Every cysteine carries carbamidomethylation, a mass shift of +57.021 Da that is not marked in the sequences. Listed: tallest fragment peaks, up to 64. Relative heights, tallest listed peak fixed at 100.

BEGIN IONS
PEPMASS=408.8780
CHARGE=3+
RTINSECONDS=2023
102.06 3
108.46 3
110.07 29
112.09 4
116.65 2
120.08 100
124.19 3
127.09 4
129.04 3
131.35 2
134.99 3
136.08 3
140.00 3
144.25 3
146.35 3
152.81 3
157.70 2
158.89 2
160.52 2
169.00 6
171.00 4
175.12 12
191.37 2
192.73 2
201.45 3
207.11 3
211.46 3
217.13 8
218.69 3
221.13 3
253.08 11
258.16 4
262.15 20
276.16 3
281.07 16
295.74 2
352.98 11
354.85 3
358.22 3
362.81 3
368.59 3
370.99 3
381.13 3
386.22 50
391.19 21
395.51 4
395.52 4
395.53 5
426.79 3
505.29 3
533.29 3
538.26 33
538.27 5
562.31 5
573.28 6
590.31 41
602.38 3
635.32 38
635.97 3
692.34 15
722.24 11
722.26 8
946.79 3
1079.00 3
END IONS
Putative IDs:
- RTQFGPFESR (prob. 0.99)
Modified residues: none
Molecular formula: C54H81N17O16
Explained intensity: 63%
Cleavages seen: 8 of 9
From protein: PR domain zinc finger protein 15 (PRDM15, P57071)
Species: Homo sapiens
Residues the ladder does not order: R1-T2
Peaks accounted for: Imm-E = 102.06, Imm-R-NH3 = 112.09, Imm-F = 120.08, y1 = 175.12, b2 = 258.16, y2 = 262.15, a3 = 358.22, b3 = 386.22, y3 = 391.19, a4 = 505.29, b4 = 533.29, y4 = 538.26, a5 = 562.31, b5-NH3 = 573.28, b5 = 590.31, y5 = 635.32, y6 = 692.34

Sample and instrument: The specimen is from Homo sapiens. Sample details: strain: U2OS; material: cells; method: Q Exactive HF; fraction: F3. For digestion, trypsin was used. Fragmentation mode: HCD.